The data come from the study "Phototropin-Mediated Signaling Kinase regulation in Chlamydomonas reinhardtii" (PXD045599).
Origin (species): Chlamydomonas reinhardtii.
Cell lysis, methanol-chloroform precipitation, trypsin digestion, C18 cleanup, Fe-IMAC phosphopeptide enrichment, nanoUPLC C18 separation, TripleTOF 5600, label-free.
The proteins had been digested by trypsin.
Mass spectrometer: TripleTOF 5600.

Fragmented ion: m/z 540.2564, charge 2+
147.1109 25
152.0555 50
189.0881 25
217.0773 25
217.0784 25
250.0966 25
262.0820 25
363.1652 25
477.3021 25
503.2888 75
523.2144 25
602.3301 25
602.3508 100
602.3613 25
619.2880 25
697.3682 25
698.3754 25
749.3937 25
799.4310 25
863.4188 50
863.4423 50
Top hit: SENM[Oxidation]VLNEK
Posterior probability: 99%
Mods: oxidation on M4
Molecular formula: C43H74N12O18S
Theoretical neutral mass: 1078.4965 Da
Explained intensity: 52%
Backbone bonds with an ion: 5 of 8
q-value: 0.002
Protein: ATP synthase subunit beta, mitochondrial (ATP2, P38482)
Residues: 557-565
Termini: one end was not made by the enzyme
Order not shown by the fragments: S1-E2, L6-E8
Peak assignments: 147.1109: y1, 189.0881: a2, 217.0784: b2, 262.0820: internal NM[Oxidation], 503.2888: y4, 602.3508: y5, 749.3937: y6, 799.4310: y7-CH4SO, 863.4188: y7